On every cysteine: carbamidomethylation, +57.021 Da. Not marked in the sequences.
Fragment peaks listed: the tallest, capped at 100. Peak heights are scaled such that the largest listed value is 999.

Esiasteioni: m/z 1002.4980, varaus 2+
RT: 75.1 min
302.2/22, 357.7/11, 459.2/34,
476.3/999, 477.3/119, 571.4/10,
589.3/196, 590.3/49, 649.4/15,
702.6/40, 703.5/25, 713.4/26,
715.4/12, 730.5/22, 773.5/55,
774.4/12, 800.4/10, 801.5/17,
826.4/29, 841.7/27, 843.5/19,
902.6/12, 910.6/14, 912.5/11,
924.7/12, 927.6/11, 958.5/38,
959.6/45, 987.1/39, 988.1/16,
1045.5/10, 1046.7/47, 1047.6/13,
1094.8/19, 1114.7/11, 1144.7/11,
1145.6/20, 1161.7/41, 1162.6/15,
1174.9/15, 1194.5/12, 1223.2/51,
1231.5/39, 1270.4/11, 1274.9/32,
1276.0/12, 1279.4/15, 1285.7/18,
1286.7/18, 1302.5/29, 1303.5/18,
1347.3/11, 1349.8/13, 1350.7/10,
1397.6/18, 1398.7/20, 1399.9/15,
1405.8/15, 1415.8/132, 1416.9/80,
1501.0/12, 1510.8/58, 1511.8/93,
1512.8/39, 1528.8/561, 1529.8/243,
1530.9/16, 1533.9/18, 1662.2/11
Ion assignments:
y4	476.3
y5	589.3
y6	702.6
y7	773.5
y9	959.6
y10	1046.7
y11	1161.7
y12	1274.9
b6	730.5
b8	958.5
b11	1231.5
b12	1302.5
b13	1415.8
b14	1528.8
y4-NH3	459.2
b6-NH3	713.4
b7-NH3	826.4
b13-NH3	1398.7
b14-H2O	1510.8
b14-NH3	1511.8
y4 M+1	477.3
y5 M+1	590.3
y7 M+1	774.4
y10 M+1	1047.6
y11 M+1	1162.6
y12 M+1	1276.0
b12 M+1	1303.5
b13-NH3 M+1	1399.9
b13 M+1	1416.9
b14-NH3 M+1	1512.8
b14 M+1	1529.8
Match: NEVQQMLDSGEALIPGFR, probability 99%
Modified residues: none; Elemental formula: C86H138N24O29S; Theoretical neutral mass: 2002.9782 Da; Precursor mass error: +1.6 ppm; Matched intensity: 84%; Bond coverage: 8 of 17; Residues whose order the peaks leave open: N1-M6, G10-E11, P15-R18

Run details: The sample was sourced from Cutibacterium granulosum DSM 20700. Proteins were cut into peptides with trypsin. Instrument = Orbitrap Fusion Lumos; fragmentation = CID. Low-resolution MS/MS; allow 0.5 m/z on fragment masses.